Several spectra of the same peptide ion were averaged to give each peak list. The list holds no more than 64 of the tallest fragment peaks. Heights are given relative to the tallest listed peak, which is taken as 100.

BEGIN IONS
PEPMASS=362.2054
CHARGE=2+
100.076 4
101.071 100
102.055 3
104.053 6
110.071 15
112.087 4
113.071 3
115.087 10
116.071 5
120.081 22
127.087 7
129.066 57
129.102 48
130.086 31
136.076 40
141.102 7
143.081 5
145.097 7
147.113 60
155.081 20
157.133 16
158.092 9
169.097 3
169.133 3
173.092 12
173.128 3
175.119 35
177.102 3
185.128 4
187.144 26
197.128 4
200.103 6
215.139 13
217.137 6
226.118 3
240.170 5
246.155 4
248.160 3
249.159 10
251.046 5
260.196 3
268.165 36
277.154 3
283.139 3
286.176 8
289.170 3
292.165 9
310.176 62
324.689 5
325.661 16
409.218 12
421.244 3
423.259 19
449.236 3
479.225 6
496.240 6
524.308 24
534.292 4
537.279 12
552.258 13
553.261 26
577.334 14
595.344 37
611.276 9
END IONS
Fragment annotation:
147.11: y1
310.18: y2
423.26: y3
524.31: y4
595.34: y5
129.07: b2
200.10: b3
129.10: y1-H2O
130.09: y1-NH3
292.17: y2-H2O
577.33: y5-H2O
289.17: y5-H2O 2+
324.69: y6-H2O 2+
283.14: b4-H2O
101.07: a2
115.09: AA-CO internal
143.08: AA internal
145.10: AT-CO internal
155.08: AT-H2O internal
173.09: AT internal
187.14: TL-CO internal
197.13: TL-H2O internal
215.14: TL internal
249.16: LY-CO internal
268.17: ATL-H2O internal
277.15: LY internal
286.18: ATL internal
449.24: ATLY internal
136.08: imm. Y
Candidates, best first:
#1 GAATLYK, firm
Modifications: none
Chemical formula: C33H54N8O10
Calculated monoisotopic mass: 722.3963 Da
Matched intensity: 70%
Protein match: Elongation factor P-like protein (yeiP, P0A6N8)
Position in protein: 34-40
Species: Escherichia coli
Stretches of unproven order: G1-A2

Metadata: Sample: Escherichia coli. These are HCD spectra.